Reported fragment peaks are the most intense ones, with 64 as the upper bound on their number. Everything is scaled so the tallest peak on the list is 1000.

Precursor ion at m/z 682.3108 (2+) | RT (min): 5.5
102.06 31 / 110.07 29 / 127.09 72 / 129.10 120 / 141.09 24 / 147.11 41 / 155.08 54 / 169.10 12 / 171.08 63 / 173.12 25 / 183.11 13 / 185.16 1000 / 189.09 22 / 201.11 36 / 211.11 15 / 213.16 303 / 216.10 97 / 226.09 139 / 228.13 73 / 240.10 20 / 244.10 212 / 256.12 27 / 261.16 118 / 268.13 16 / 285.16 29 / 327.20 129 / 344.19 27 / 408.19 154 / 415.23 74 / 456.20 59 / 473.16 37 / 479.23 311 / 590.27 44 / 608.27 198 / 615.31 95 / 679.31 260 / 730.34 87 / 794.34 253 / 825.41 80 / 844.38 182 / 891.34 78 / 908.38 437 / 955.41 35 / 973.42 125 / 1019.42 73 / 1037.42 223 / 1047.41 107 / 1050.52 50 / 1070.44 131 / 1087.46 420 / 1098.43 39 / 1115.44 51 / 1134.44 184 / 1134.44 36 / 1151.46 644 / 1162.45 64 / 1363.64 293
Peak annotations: y1 = 147.11 | y2 = 261.16 | y3 = 408.19 | y4 = 479.23 | y5 = 608.27 | y6 = 679.31 | y7 = 794.34 | y8 = 908.38 | y9 = 1037.42 | y10 = 1151.46 | b2 = 213.16 | b3 = 327.20 | y1-18 = 129.10 | y3-64 = 344.19 | y4-64 = 415.23 | y5-18 = 590.27 | y6-64 = 615.31 | y7-64 = 730.34 | y8-64 = 844.38 | y9-64 = 973.42 | y9-18 = 1019.42 | y10-64 = 1087.46 | y10-17 = 1134.44 | a2 = 185.16 | int IN = 228.13 | int NEND = 473.16 | immonium E = 102.06
Proposed peptide: VINENDAEAM[Oxidation]NK
Match probability: 0.99
Could also be: n/a
PTMs: oxidation on M10
Formula: C54H90N16O23S
Calculated mass: 1362.6085 Da
Measured neutral mass: 1362.607 Da

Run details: The proteins underwent trypsin digestion.